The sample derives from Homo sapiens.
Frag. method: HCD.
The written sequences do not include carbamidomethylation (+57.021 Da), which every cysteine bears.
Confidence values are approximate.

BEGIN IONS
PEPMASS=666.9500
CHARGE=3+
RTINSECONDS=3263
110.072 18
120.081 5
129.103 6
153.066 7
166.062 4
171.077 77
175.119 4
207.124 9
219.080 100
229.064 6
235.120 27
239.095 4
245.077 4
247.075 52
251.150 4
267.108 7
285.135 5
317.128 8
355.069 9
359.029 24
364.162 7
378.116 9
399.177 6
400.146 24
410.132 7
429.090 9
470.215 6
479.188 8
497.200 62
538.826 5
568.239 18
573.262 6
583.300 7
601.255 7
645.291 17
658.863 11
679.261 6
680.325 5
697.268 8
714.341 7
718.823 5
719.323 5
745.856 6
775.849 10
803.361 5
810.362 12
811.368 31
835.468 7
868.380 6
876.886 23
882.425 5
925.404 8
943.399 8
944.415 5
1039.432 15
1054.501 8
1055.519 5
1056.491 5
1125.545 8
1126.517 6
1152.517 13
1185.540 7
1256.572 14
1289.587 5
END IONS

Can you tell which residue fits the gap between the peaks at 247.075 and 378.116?
The spacing comes out at 131.041. That corresponds to methionine (M), residue mass 131.040.

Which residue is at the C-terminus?
Aspartate, symbol D.

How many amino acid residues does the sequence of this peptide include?
17 residues long.

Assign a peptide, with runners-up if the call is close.
DMMANFHLNDLEAPHED, confident, 99%

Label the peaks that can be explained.
219.08 = a2; 497.20 = y4; 247.08 = b2; 811.37 = y14^2+; 235.12 = internal PH; 400.15 = y3; 876.89 = y15^2+; 110.07 = Imm-H; 568.24 = y5; 645.29 = y11^2+; 1039.43 = y9; 1152.52 = y10; 810.36 = y7; 775.85 = y13^2+; 207.12 = internal PH-CO; 378.12 = b3; 317.13 = internal MAN; 479.19 = y4-H2O; 364.16 = internal PHE; 267.11 = internal HE; 399.18 = internal NFH; 470.22 = internal ANFH; 229.06 = b2-H2O; 868.38 = y15-NH3^2+; 679.26 = y6-H2O; 1289.59 = y11; 719.32 = y12^2+ isotope; 285.14 = internal FH; 120.08 = Imm-F; 718.82 = y12^2+; 245.08 = y2-H2O; 251.15 = internal HL

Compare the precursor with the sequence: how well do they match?
Against the calculated m/z of 666.9489, the error is +1.7 ppm.

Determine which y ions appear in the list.
y3, y4, y5, y7, y9, y10, y11, y12, y13, y14 and y15.